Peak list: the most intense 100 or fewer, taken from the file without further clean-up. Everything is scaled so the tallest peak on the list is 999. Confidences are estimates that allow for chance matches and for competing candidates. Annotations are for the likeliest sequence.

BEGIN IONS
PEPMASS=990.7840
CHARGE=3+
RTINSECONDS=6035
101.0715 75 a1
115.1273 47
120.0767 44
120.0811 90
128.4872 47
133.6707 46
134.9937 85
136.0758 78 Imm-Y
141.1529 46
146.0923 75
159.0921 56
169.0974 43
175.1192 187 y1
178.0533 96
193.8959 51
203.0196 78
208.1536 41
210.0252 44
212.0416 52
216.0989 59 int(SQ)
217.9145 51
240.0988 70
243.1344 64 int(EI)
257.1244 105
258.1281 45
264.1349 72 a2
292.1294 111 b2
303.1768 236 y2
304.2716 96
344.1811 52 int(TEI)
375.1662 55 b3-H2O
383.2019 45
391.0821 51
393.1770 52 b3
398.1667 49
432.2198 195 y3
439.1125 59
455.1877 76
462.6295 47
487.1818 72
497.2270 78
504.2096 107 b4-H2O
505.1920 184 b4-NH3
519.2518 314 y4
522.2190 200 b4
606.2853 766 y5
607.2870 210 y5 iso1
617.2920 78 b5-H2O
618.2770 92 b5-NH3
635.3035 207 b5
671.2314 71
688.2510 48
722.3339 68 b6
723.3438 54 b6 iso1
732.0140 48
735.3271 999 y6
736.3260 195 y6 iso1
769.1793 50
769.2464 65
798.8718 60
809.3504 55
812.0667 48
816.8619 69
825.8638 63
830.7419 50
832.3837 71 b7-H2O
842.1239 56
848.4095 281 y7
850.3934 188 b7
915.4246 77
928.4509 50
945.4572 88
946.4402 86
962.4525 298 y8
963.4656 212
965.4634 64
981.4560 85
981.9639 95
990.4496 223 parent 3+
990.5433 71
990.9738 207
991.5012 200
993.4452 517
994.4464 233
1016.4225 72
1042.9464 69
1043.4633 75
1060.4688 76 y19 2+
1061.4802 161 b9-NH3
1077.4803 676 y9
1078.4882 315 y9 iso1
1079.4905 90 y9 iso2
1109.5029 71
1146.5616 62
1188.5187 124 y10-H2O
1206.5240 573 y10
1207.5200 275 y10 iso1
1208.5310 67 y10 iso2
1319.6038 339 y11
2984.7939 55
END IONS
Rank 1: QYTEISQLDGTDGNQLEDNLESSEQR selected as M+1 - 90%
Modifications: none
Chemical formula: C120H189N35O53
Intensity explained: 64%
Backbone bonds with an ion: 17 of 25

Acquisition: Species: Homo sapiens. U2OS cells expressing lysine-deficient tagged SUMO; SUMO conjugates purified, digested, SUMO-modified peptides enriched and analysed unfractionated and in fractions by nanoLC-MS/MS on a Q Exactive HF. The protein sample was treated with trypsin for digestion. Fragmentation mode: HCD.